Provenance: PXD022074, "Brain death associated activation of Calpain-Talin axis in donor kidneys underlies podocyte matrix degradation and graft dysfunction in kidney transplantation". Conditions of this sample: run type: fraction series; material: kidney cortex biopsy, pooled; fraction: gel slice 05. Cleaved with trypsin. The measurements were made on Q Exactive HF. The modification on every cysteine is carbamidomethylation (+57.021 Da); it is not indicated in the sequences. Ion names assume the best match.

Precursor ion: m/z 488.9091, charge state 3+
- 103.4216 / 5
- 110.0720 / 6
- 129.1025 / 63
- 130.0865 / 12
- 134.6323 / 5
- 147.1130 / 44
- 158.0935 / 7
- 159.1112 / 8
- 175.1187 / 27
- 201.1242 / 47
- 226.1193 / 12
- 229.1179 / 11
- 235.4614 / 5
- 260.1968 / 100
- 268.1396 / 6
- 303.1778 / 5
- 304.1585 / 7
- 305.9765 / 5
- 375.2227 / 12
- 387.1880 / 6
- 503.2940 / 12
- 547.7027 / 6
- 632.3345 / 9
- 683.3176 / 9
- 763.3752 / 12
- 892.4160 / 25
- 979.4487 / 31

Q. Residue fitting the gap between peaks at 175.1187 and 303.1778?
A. That is a gap of 128.0591, so it matches glutamine (Q) (residue mass 128.0586).

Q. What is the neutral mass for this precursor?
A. A neutral mass of 1463.705 Da follows from (m/z − 1.00728) × 3.

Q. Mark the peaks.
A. 175.1187: y1+, 303.1778: y2+, 503.2940: y4+, 632.3345: y5+, 763.3752: y6+, 892.4160: y7+, 979.4487: y8+, 683.3176: y12++, 158.0935: y1-NH3+, 226.1193: b3-H2O+, 159.1112: a2+

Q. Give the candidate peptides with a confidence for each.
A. VSGNKSEMESLQR
Est. probability: 0.99

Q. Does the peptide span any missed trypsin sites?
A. Yes, 1: after K5.

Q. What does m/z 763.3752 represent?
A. Peak at m/z 763.3752, assigned y6+: the last 6 residues (MESLQR), charge 1+.

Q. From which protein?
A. Rho GTPase-activating protein 35 (ARHGAP35, Q9NRY4), residues 1285 to 1297.

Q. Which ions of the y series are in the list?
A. y1, y2, y4, y5, y6, y7, y8 and y12.